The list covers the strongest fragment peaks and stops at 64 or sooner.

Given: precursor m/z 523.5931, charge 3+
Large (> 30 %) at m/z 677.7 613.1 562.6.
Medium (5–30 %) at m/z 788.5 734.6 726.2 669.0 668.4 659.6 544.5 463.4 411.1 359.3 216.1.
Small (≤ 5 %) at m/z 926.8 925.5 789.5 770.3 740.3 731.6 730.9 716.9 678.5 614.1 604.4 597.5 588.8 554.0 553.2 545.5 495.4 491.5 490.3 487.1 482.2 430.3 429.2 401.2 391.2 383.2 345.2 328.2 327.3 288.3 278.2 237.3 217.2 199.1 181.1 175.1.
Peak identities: 359.3 y3 +AIR | 544.5 y5 +NA | 788.5 y7 +ED | 925.5 y8 +H | 463.4 y8 2+ | 562.6 y10 2+ +VV | 613.1 y11 2+ +T | 677.7 y12 2+ +Q[+0.9840] | 734.6 y13 2+ +N | 216.1 b2 +TN | 345.2 b3 +Q[+0.9840] | 668.4 y12-H2O 2+ | 199.1 b2-NH3 | 327.3 b3-H2O | 429.2 b4-NH3 | 545.5 y5 isotope | 789.5 y7 isotope
Leading candidate: TNQ[+0.9840]TVVHEDNAAIR
Confidence: 0.95
Alternatives: none close
Modified residues: deamidation on Q3
Chemical formula: C64H105N21O25
Precursor mass error: -1.0 ppm
Matched intensity: 74%
Bonds covered: 8 of 13
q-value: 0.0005
Order not fixed by the main ion series: E8-D9, N10-A11, A12-R14

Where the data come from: The sample material stems from Bacillus subtilis subsp. subtilis str. 168. Conditions of this sample: strain: 168; material: cells; medium: LB; extract: anti-FLAG affinity pull-down, in-gel tryptic digest. The protease used was trypsin. The peptides were measured on Q Exactive Plus. Fragment m/z values are accurate only to about 0.5.